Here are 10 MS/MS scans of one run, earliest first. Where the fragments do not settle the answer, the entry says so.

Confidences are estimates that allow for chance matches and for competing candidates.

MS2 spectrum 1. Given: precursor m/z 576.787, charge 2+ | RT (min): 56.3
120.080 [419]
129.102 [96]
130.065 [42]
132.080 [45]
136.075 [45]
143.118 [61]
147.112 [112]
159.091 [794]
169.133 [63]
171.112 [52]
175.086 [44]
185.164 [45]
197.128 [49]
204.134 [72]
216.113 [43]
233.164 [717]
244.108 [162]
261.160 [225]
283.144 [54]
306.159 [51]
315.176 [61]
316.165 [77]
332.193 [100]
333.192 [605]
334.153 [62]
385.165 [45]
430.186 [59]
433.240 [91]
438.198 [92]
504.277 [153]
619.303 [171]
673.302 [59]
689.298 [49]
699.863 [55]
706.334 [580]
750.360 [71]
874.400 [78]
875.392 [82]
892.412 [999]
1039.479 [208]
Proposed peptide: IFWSDATQGK [99%]
Calculated mass: 1151.5611 Da; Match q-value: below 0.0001; Taxon: Homo sapiens; Stretches of unproven order: none
Ions assigned:
120.080: immonium F
129.102: y1-H2O
147.112: y1
159.091: immonium W
204.134: y2
233.164: a2
261.160: b2
306.159: int FW-CO
332.193: y3
334.153: int FW
433.240: y4
438.198: y8-NH3 2+
504.277: y5
619.303: y6
706.334: y7
874.400: y8-H2O
875.392: y8-NH3
892.412: y8
1039.479: y9

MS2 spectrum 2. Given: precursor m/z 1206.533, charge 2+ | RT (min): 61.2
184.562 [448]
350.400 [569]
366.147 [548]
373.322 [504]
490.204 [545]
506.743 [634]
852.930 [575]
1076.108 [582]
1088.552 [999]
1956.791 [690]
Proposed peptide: VEVKPYVLDDQMC(+57.02)DEC(+57.02)QGAR [60%]
Ions assigned:
1956.791: y16

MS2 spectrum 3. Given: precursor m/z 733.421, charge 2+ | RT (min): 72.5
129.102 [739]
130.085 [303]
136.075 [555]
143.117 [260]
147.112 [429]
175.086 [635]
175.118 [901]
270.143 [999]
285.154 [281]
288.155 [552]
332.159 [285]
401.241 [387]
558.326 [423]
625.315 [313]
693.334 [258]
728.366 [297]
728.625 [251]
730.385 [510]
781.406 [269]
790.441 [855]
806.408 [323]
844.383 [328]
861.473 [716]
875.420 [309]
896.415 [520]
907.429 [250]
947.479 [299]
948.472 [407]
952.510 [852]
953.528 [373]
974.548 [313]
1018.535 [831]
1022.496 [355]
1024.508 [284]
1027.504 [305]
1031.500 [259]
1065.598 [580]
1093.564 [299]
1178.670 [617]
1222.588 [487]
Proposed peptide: STVLINQAEHILK [90%]
Calculated mass: 1464.8300 Da; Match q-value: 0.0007; Taxon: Homo sapiens; Stretches of unproven order: S1-V3, N6-H10
Ions assigned:
129.102: y1-H2O
130.085: y1-NH3
147.112: y1
270.143: b3-H2O
288.155: b3
401.241: b4
952.510: y8
1065.598: y9
1093.564: b10
1178.670: y10

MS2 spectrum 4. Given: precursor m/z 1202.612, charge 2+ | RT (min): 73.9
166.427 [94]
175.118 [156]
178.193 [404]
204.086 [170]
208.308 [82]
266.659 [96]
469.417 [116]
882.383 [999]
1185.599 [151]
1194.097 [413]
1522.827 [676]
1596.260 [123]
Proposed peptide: RQPC(+57.02)AGPDTPIPPASHFSLSLR [60%]
Ions assigned:
175.118: y1
882.383: b8
1194.097: parent-NH3 2+
1522.827: y14

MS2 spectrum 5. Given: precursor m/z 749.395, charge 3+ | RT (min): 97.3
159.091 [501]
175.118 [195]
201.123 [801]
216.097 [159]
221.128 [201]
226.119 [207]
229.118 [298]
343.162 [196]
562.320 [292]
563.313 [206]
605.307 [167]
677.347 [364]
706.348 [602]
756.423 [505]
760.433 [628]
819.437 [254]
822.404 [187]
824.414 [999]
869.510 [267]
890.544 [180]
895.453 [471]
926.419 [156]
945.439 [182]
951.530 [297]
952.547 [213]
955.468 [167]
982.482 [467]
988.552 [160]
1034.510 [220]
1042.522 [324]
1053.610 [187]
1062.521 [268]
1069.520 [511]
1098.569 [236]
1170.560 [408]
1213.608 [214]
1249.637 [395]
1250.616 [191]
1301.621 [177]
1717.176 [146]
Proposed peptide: ILGPKPQGVYMGWLTASGSGAR [90%]
Calculated mass: 2245.1678 Da; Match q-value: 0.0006; Taxon: Homo sapiens; Stretches of unproven order: I1-V9, G12-W13, A16-A21
Ions assigned:
159.091: immonium W
175.118: y1
605.307: y7
706.348: y8
819.437: y9
890.544: b9
1053.610: b10
1062.521: y11
Further peaks fit a co-eluting peptide: DLNSQADSLMTSSAFDTSQVK, charge 3, m/z 749.01; its peaks: b2 229.118, b3 343.162, y5 562.320, y6 677.347, y7 824.414, y8 895.453, y9 982.482, y10 1069.520, y11 1170.560

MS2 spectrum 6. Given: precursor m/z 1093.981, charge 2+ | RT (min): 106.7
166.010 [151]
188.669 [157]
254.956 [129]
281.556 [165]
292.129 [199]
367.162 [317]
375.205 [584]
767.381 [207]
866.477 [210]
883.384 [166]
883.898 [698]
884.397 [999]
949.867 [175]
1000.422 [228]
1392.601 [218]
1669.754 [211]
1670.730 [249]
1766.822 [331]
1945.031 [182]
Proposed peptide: SGFEPPGDIEFEDYTQPMK [90%]
Calculated mass: 2185.9514 Da; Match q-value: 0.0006; Taxon: Homo sapiens; Stretches of unproven order: S1-F3, P6-D13, Y14-Q16, P17-K19
Ions assigned:
292.129: b3
367.162: int PPGD
375.205: y3
767.381: y6
883.898: y15 2+
884.397: y15 2+ 13C
1669.754: y14
1766.822: y15

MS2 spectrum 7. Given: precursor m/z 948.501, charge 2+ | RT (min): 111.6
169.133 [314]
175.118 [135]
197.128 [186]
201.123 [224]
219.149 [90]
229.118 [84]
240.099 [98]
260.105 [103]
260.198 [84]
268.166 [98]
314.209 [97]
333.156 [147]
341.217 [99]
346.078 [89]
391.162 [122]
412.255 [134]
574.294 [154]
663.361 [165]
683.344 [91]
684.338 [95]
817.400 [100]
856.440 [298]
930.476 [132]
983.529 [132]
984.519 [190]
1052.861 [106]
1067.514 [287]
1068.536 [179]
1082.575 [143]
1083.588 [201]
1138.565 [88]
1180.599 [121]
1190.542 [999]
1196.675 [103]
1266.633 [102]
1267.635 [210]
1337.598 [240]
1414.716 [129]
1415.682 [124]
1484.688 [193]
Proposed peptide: ALPSLFSLHLQDNAVDR [99%]
Calculated mass: 1894.9901 Da; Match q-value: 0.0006; Taxon: Homo sapiens; Stretches of unproven order: A1-L2, P3-L5, L10-D12, N13-D16
Ions assigned:
175.118: y1
574.294: y5
856.440: y15 2+
930.476: y8
1067.514: y9
1180.599: y10
1267.635: y11
1414.716: y12

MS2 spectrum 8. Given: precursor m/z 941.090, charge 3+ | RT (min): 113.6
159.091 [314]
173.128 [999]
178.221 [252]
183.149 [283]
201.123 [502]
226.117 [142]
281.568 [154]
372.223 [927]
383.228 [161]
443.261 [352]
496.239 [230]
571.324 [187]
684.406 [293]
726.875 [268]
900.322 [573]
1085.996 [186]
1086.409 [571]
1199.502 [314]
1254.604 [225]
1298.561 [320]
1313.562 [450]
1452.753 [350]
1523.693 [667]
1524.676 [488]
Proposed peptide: MHC(+57.02)AVDGEWLVPIGQC(+57.02)LC(+57.02)QAGYEK [90%]
Calculated mass: 2820.2492 Da; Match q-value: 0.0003; Taxon: Homo sapiens; Stretches of unproven order: M1-W9, P12-I13, G14-A20, G21-K24
Ions assigned:
159.091: immonium W
496.239: y4
1086.409: b9
1199.502: b10
1298.561: b11
1313.562: y11
1523.693: y13

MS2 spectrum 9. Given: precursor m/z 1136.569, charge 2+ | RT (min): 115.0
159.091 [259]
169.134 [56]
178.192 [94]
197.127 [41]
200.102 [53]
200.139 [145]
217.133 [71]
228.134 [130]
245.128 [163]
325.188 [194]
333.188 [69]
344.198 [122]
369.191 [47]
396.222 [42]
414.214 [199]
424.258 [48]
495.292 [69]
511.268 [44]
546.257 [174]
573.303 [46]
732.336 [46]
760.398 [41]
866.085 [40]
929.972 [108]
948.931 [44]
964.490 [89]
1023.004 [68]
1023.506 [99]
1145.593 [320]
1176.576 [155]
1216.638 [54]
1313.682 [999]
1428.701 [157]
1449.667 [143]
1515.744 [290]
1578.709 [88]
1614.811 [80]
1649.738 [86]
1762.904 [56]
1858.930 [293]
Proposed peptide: NLWPFVSDPAPTASSQAAVSAR [90%]
Calculated mass: 2271.1284 Da; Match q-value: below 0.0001; Taxon: Homo sapiens; Stretches of unproven order: N1-L2, P11-V19, S20-R22
Ions assigned:
159.091: immonium W
200.102: int QA
200.139: a2
217.133: int PF-CO
228.134: b2
245.128: int PF
333.188: y3
344.198: int PFV
414.214: b3
511.268: b4
546.257: int PFVSD
573.303: y12 2+
929.972: y19 2+
1023.004: y20 2+
1023.506: y20 2+ 13C
1145.593: y12
1216.638: y13
1313.682: y14
1428.701: y15
1515.744: y16
1614.811: y17
1858.930: y19

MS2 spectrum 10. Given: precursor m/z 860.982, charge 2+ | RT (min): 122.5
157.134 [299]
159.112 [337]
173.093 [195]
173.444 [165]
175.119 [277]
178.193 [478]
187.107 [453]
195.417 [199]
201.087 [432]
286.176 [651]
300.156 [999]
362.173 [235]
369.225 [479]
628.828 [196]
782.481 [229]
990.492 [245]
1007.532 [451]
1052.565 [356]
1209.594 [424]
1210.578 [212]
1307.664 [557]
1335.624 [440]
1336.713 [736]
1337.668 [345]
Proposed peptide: SVVVNGIDLLENVPPR [90%]
Calculated mass: 1719.9519 Da; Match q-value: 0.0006; Taxon: Homo sapiens; Stretches of unproven order: S1-V2, N5-I7, D8-V13
Ions assigned:
159.112: a2
175.119: y1
187.107: b2
286.176: b3
369.225: y3
1052.565: y9
1336.713: y12

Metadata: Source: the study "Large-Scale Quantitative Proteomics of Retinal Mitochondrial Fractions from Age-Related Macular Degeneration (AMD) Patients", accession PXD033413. Sample origin: Homo sapiens. The sample: material: retinal pigment epithelium, organelle-enriched fraction; clinical group: early AMD (Minnesota Grading System stage 2). Proteolysis was carried out with trypsin. Instrument | Orbitrap Fusion Lumos.